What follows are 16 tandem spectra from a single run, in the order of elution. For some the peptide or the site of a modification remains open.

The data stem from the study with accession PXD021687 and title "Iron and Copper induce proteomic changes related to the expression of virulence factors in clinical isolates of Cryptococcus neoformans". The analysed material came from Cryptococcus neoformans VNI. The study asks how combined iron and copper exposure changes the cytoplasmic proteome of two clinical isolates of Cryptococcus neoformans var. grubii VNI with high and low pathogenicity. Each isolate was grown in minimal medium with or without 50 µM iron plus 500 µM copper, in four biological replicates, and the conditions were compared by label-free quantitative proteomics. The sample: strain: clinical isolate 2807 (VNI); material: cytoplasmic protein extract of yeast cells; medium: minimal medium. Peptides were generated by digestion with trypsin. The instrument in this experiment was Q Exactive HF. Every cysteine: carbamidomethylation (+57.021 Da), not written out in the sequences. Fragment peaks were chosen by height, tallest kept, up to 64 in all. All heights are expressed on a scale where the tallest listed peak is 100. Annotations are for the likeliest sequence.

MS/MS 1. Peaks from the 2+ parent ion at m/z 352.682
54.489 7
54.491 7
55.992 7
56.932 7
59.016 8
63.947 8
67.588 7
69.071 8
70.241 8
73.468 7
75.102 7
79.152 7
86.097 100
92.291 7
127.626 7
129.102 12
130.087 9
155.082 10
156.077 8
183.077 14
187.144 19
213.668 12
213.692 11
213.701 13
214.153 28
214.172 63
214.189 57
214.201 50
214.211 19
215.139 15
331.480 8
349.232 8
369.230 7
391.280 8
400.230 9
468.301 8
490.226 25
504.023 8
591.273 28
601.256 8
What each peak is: 490.226: y5, 591.273: y6 +T, 215.139: b2 +IT, 129.102: y1-H2O, 130.087: y1-NH3, 187.144: a2, 86.097: imm L/I
Best candidate: ITGGNDK (confidence 90%)
Monoisotopic mass: 703.3501 Da | Intensity explained: 32% | Source protein: 40S ribosomal protein S6 (CNAG_01152, J9VL75)

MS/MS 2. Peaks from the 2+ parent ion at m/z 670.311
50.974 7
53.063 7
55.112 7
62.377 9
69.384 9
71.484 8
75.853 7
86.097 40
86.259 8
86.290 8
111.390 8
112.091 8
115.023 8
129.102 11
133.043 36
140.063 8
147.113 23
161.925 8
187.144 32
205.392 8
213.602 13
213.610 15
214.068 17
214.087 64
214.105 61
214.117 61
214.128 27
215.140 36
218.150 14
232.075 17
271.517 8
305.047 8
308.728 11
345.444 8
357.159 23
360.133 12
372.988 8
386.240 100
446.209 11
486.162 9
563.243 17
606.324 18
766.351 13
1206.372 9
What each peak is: 147.113: y1 +K, 218.150: y2 +A, 386.240: y4 +PA, 606.324: y6 +GY, 766.351: y7 +C, 563.243: y10^2 +CAQ, 215.140: b2 +LT, 446.209: b4 +CA, 129.102: y1-H2O, 357.159: b3-H2O, 187.144: a2, 360.133: int CAQ, 86.097: imm L/I, 133.043: imm C(cam)
Best candidate: LTCAQCGYPAAK (confidence 99%)
Monoisotopic mass: 1338.6060 Da | Intensity explained: 46% | Source protein: Ribosomal protein L37 (CNAG_03015, J9VGY9)

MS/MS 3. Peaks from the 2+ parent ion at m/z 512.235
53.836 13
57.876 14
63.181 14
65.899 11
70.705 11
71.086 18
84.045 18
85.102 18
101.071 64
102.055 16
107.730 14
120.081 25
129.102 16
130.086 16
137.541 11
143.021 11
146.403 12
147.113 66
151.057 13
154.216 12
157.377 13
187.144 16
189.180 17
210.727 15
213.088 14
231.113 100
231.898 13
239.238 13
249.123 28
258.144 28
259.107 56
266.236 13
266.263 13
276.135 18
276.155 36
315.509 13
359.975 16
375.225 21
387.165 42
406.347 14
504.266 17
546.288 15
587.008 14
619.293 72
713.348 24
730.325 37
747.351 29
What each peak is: 147.113: y1 +K, 276.155: y2 +E, 375.225: y3 +V, 504.266: y4 +E, 619.293: y5 +D, 747.351: y6 +Q, 129.102: y1-H2O, 130.086: y1-NH3, 258.144: y2-H2O, 730.325: y6-NH3, 259.107: b2-H2O, 387.165: b3-H2O, 102.055: a1, 249.123: a2, 276.135: int FQ, 84.045: imm E-H2O, 101.071: imm Q, 120.081: imm F
Best candidate: EFQDEVEK (confidence 99%)
Monoisotopic mass: 1022.4557 Da | Intensity explained: 55% | Source protein: Phosphatidylserine decarboxylase (CNAG_00834, J9VMR5)

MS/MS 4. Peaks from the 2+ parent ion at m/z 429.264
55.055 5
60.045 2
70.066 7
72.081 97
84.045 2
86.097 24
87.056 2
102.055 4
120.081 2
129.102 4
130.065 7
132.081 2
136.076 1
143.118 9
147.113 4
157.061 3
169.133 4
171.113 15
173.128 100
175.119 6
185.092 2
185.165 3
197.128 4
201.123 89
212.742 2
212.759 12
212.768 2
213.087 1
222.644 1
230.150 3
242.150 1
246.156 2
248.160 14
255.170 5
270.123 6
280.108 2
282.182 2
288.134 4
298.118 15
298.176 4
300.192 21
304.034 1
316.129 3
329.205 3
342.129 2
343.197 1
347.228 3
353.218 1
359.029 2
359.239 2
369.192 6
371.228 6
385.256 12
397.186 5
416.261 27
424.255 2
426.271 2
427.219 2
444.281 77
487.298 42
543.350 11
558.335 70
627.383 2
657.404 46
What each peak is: 175.119: y1 +R, 246.156: y2 +A, 359.239: y3 +L, 416.261: y4 +G, 487.298: y5 +A, 558.335: y6 +A, 657.404: y7 +V, 329.205: y7^2, 201.123: b2 +SL, 300.192: b3 +V, 371.228: b4 +A, 282.182: b3-H2O, 353.218: b4-H2O, 424.255: b5-H2O, 60.045: a1, 173.128: a2, 143.118: int VA-CO, 171.113: int VA, 242.150: int VAA, 72.081: imm V, 86.097: imm L/I
Best candidate: SLVAAGLAR (confidence 99%)
Monoisotopic mass: 856.5131 Da | Intensity explained: 69% | Source protein: S-adenosylmethionine synthase (CNAG_00418, J9VGS7)

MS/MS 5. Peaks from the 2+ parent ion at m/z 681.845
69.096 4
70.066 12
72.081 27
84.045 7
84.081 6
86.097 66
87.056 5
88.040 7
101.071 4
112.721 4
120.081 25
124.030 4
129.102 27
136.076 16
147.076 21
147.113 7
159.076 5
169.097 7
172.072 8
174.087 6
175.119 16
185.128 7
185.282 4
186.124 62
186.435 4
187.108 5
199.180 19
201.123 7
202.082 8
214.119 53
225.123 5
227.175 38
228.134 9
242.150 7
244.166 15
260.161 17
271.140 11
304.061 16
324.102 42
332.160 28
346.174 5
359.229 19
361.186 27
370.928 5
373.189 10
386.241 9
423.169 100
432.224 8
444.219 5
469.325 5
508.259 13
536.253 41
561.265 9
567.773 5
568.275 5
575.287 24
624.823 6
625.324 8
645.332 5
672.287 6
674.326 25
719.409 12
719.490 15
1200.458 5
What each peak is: 175.119: y1 +R, 674.326: y5, 575.287: y9^2, 624.823: y10^2 +V, 214.119: b2 +NV, 361.186: b3 +F, 432.224: b4 +A, 561.265: b5 +E, 87.056: a1, 186.124: a2, 70.066: imm P, 72.081: imm V, 84.045: imm E-H2O, 84.081: imm K-NH3, 120.081: imm F, 625.324: y10^2 isotope
Best candidate: NVFAEKPWSER (confidence 99%)
Monoisotopic mass: 1361.6728 Da | Intensity explained: 32% | Source protein: Endonuclease/exonuclease/phosphatase (CNAG_01519, J9VYJ6)

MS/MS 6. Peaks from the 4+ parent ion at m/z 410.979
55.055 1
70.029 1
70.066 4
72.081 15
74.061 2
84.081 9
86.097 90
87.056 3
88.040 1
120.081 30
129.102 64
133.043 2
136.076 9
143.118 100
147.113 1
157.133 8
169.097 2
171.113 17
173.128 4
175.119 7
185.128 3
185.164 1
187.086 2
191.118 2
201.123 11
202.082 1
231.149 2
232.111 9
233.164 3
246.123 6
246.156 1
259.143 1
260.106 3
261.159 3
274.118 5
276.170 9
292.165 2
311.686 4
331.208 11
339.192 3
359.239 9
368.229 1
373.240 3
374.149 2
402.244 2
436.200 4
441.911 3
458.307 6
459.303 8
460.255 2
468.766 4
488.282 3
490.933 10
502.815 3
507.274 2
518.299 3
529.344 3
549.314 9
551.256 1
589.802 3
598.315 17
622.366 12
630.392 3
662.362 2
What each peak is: 175.119: y1 +R, 331.208: y3 +GV, 459.303: y4 +K, 622.366: y5 +Y, 311.686: y5^2, 368.229: y6^2 +I, 468.766: y8^2 +NS, 518.299: y9^2 +V, 598.315: y10^2 +C, 662.362: y11^2 +K, 441.911: y11^3, 490.933: y12^3 +F, 171.113: b2 +GL, 460.255: y8-NH3^2, 589.802: y10-NH3^2, 143.118: a2, 173.128: int SI-CO, 201.123: int SI, 202.082: int NS, 232.111: int CV-CO, 233.164: int LF-CO, 260.106: int CV, 261.159: int LF, 276.170: int FK, 292.165: int YK, 374.149: int CVN, 436.200: int FKC, 72.081: imm V, 84.081: imm K-NH3, 86.097: imm L/I, 87.056: imm N, 120.081: imm F, 133.043: imm C(cam), 136.076: imm Y
Best candidate: GLFKCVNSIYKGVR (confidence 99%)
Monoisotopic mass: 1639.8868 Da | Intensity explained: 73% | Source protein: Glucose-methanol-choline oxidoreductase (CNAG_05258, J9VS38)
Probably co-isolated: AISSAGITAVAIR (3+), giving 185.128: b2, 359.239: y3, 458.307: y4, 529.344: y5, 630.392: y6

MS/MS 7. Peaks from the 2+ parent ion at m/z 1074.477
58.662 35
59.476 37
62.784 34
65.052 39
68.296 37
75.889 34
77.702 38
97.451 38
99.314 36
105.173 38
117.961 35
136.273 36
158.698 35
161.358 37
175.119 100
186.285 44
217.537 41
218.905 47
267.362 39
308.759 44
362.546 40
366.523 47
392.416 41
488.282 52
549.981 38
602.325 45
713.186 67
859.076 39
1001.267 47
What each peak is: 175.119: y1 +R, 488.282: y4 +AIE, 602.325: y5 +N
Best candidate: TAGEAPDFHSTDMWNAIER (confidence 60%)

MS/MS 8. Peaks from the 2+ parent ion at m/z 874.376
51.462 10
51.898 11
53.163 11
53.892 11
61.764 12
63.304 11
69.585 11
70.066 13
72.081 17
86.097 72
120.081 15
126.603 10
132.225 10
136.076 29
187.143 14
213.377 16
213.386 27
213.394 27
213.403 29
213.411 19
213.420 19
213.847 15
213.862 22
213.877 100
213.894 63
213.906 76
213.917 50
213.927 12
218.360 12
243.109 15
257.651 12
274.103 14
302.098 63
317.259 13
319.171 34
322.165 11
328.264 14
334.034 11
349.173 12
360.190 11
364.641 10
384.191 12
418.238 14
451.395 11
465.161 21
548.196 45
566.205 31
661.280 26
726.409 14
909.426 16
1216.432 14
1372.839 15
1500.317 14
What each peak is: 319.171: y3 +SGR, 418.238: y4 +V, 909.426: y8, 302.098: b3 +DGE, 465.161: b4 +Y, 566.205: b5 +T, 548.196: b5-H2O, 661.280: b6-H2O, 274.103: a3, 70.066: imm P, 72.081: imm V, 86.097: imm L/I, 120.081: imm F, 136.076: imm Y
Best candidate: DGEYTICPSCFVSGR (confidence 90%)
Monoisotopic mass: 1746.7342 Da | Intensity explained: 34% | Source protein: Chromatin remodeling-related protein (CNAG_02134, J9VVE2)

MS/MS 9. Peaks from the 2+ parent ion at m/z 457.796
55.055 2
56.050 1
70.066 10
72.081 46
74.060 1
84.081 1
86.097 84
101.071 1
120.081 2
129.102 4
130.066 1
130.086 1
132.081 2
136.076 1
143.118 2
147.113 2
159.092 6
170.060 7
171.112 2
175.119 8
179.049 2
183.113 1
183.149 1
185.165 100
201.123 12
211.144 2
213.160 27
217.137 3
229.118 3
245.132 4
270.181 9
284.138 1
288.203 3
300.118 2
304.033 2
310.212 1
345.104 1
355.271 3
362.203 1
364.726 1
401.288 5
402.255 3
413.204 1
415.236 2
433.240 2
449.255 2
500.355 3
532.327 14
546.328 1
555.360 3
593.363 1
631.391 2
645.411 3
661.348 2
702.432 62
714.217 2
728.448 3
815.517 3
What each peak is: 175.119: y1 +R, 288.203: y2 +L, 401.288: y3 +L, 532.327: y4 +M, 645.411: y5 +L, 702.432: y6 +G, 815.517: y7 +I, 213.160: b2 +VI, 270.181: b3 +G, 185.165: a2, 143.118: int IG-CO, 171.112: int IG, 217.137: int LM-CO, 245.132: int LM, 415.236: int IGLM, 72.081: imm V, 86.097: imm L/I
Best candidate: VIGLMLLR (confidence 99%)
Monoisotopic mass: 913.5783 Da | Intensity explained: 78% | Source protein: Membrane protein (CNAG_00309, J9VEK1)
Probably co-isolated: DIPSDLADLATNK (3+), giving 147.113: y1, 229.118: b2, 362.203: y3, 413.204: b4, 433.240: y4, 546.328: y5, 661.348: y6

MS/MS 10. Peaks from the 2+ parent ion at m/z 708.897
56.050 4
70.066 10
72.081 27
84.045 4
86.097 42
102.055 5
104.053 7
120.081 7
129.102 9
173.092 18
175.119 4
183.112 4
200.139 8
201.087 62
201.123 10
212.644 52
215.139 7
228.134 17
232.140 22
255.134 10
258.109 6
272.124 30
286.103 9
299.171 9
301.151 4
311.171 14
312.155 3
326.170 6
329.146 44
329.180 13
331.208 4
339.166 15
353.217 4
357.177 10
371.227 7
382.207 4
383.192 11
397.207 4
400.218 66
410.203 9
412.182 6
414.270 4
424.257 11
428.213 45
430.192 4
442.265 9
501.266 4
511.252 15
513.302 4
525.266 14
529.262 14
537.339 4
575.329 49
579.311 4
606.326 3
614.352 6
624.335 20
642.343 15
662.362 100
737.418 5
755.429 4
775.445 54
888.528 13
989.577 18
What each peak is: 175.119: y1 +R, 662.362: y6, 775.445: y7 +L, 173.092: b2 +TA, 430.192: b5 +EGA, 642.343: b7 +LV, 755.429: b8 +L, 412.182: b5-H2O, 525.266: b6-H2O, 624.335: b7-H2O, 737.418: b8-H2O, 614.352: a7, 258.109: int AEG, 329.146: int AEGA, 72.081: imm V, 84.045: imm E-H2O, 86.097: imm L/I, 102.055: imm E, 104.053: imm M
Best candidate: TAEGALVLTLAAMR (confidence 70%); alternatively TAEGAVLLTLAAMR (confidence 20%)
The peaks leave doubt about the order of one residue pair.

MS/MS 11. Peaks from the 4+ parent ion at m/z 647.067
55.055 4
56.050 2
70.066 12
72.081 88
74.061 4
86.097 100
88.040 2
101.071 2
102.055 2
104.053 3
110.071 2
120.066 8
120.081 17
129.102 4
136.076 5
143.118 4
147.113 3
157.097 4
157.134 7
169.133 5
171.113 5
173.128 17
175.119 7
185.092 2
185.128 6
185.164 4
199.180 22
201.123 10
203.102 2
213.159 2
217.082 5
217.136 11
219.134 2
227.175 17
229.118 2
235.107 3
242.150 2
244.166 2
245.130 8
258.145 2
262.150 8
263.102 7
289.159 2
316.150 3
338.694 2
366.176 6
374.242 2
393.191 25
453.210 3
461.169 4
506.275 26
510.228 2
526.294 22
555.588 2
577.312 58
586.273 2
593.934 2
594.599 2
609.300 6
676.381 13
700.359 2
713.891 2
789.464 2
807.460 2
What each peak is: 175.119: y1 +R, 262.150: y2 +S, 393.191: y3 +M, 506.275: y4 +L, 577.312: y5 +A, 289.159: y5^2, 676.381: y6 +V, 338.694: y6^2, 789.464: y7 +L, 229.118: b2 +DL, 366.176: b3 +H, 453.210: b4 +S, 510.228: b5 +G, 609.300: b6 +V, 245.130: y4-NH3^2, 88.040: a1, 201.123: a2, 129.102: int GV-CO, 143.118: int VA-CO, 157.097: int GV, 157.134: int AL-CO, 171.113: int VA, 185.128: int AL, 185.164: int LV-CO, 213.159: int LV, 217.082: int TD, 258.145: int GTV, 461.169: int PM[+15.9949]TD, 70.066: imm P, 72.081: imm V, 74.061: imm T, 86.097: imm L/I, 102.055: imm E, 104.053: imm M, 110.071: imm H, 120.081: imm F
Best candidate: DLHSGVFGGTVHEPM[+15.9949]TDLVALMSR (confidence 99%)
Monoisotopic mass: 2584.2414 Da | Intensity explained: 75% | Source protein: Glutamate carboxypeptidase (CNAG_00176, J9VDE9)

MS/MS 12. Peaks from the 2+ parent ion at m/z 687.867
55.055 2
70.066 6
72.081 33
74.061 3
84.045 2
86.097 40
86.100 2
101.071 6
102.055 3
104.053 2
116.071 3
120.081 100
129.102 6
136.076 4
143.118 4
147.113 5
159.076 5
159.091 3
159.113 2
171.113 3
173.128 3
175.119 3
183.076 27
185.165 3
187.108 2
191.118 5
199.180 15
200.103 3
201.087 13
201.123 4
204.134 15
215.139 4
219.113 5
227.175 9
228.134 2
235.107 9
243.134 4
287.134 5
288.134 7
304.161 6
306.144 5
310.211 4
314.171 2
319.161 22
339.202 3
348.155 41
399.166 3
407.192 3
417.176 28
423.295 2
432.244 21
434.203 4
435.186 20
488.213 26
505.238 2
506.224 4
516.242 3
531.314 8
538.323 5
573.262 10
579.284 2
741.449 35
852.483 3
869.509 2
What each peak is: 147.113: y1 +K, 204.134: y2 +G, 319.161: y3 +D, 432.244: y4 +I, 531.314: y5 +V, 741.449: y7 +PI, 869.509: y8 +Q, 201.087: b2 +[+42.0106]-SA, 348.155: b3 +F, 435.186: b4 +S, 506.224: b5 +A, 129.102: y1-H2O, 187.108: y2-NH3, 852.483: y8-NH3, 183.076: b2-H2O, 417.176: b4-H2O, 488.213: b5-H2O, 102.055: a1, 407.192: a4, 159.076: int SA, 191.118: int AF-CO, 200.103: int AQ, 219.113: int AF, 235.107: int FS, 287.134: int SAQ, 288.134: int AFS-H2O, 306.144: int AFS, 310.211: int PIV, 339.202: int QPI, 423.295: int PIVI, 434.203: int FSAQ, 538.323: int PIVID, 70.066: imm P, 72.081: imm V, 84.045: imm Q-NH3, 86.097: imm L/I, 101.071: imm Q, 120.081: imm F
Best candidate: [+42.0106]-SAFSAQPIVIDGK (confidence 99%)
Monoisotopic mass: 1373.7191 Da | Intensity explained: 84% | Source protein: Large subunit ribosomal protein L13 (CNAG_06231, J9W0I6)

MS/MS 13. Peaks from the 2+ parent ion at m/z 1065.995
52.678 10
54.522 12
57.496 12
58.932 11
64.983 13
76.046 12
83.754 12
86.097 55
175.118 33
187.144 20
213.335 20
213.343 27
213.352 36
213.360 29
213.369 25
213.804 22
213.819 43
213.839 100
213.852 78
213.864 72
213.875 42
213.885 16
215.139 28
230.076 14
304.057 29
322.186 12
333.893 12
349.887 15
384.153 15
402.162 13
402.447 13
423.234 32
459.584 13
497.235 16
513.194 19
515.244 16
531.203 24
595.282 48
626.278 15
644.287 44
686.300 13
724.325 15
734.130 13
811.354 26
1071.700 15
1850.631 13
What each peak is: 175.118: y1 +R, 322.186: y2 +F, 423.234: y3 +T, 595.282: y5 +GD, 724.325: y6 +E, 811.354: y7 +S, 215.139: b2 +IT, 515.244: b6, 644.287: b7 +E, 497.235: b6-H2O, 626.278: b7-H2O, 187.144: a2, 230.076: int DGG, 86.097: imm L/I
Best candidate: ITDGGAEYALDTISEGDTFR (confidence 90%)
Monoisotopic mass: 2129.9753 Da | Intensity explained: 32% | Source protein: Enoyl reductase (CNAG_04652, J9W0J1)

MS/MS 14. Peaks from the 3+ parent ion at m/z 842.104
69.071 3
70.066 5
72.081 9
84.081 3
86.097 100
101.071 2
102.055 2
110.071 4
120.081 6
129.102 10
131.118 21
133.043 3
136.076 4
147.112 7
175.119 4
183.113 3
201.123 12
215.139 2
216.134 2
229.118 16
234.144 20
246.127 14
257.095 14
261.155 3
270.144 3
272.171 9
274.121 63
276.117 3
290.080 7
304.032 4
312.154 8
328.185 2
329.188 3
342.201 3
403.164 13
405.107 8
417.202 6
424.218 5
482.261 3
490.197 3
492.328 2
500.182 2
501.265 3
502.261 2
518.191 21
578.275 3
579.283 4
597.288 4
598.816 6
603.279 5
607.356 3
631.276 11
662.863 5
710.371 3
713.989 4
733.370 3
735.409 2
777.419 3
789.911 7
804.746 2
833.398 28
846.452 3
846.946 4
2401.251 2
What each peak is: 147.112: y1 +K, 234.144: y2 +S, 578.275: y6, 833.398: y9 +PSA, 417.202: y9^2, 598.816: y12^2 +HLI, 662.863: y13^2 +K, 274.121: b2 +IC, 403.164: b3 +E, 518.191: b4 +D, 631.276: b5 +I, 733.370: b12^2, 789.911: b13^2 +L, 846.452: b14^2 +I, 129.102: y1-H2O, 216.134: y2-H2O, 500.182: b4-H2O, 246.127: a2, 490.197: a4, 603.279: a5, 201.123: int DI-CO, 229.118: int DI, 290.080: int CE, 328.185: int VLD, 342.201: int DIL, 405.107: int CED, 492.328: int KHLI, 70.066: imm P, 72.081: imm V, 84.081: imm K-NH3, 86.097: imm L/I, 102.055: imm E, 110.071: imm H, 133.043: imm C(cam)
Best candidate: ICEDILEVLDKHLIPSAASGESK (confidence 99%)
Monoisotopic mass: 2523.2891 Da | Intensity explained: 75% | Source protein: Protein BMH2 (CNAG_05235, J9VS17)

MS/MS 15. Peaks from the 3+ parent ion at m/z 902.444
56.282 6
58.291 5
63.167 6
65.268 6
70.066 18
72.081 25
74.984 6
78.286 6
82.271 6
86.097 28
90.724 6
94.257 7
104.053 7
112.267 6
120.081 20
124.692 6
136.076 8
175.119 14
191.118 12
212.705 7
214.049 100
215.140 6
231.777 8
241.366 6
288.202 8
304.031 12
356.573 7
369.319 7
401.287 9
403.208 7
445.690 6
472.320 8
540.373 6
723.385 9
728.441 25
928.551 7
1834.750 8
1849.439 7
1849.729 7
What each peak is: 175.119: y1 +R, 288.202: y2 +L, 401.287: y3 +I, 472.320: y4 +A, 728.441: y7 +ANA, 928.551: y9 +TV, 215.140: b2 +LT, 72.081: imm V, 86.097: imm L/I, 120.081: imm F
Best candidate: LTLADAGDDISDANFEETVANAAILR (confidence 90%)
Monoisotopic mass: 2704.3192 Da | Intensity explained: 33% | Source protein: leucine--tRNA ligase (CNAG_06123, J9VVR3)

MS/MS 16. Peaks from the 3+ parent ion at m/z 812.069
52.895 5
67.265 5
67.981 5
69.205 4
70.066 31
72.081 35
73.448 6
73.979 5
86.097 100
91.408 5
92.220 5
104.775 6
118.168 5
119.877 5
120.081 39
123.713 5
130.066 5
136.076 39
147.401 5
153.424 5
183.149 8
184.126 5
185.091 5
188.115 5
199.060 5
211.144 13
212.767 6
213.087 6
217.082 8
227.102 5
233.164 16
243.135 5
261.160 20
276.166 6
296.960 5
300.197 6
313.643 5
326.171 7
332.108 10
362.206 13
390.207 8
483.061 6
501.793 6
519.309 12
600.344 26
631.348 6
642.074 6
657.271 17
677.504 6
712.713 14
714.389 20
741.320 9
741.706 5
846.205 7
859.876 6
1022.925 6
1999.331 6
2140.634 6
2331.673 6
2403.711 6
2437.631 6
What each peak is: 390.207: y3 +SQR, 600.344: y5 +PI, 714.389: y6 +N, 519.309: y9^2 +PLI, 217.082: b2 +TD, 332.108: b3 +D, 657.271: b6 +PDL, 183.149: int LP-CO, 185.091: int DP-CO, 211.144: int LP, 213.087: int DP, 326.171: int PDL, 741.320: int PAFYFD, 70.066: imm P, 86.097: imm L/I, 120.081: imm F, 136.076: imm Y
Best candidate: TDDPDLPAFYFDPLINPISQR (confidence 90%)
Monoisotopic mass: 2433.1852 Da | Intensity explained: 53% | Source protein: Pre-mRNA-processing-splicing factor 8 (CNAG_00147, J9VI50)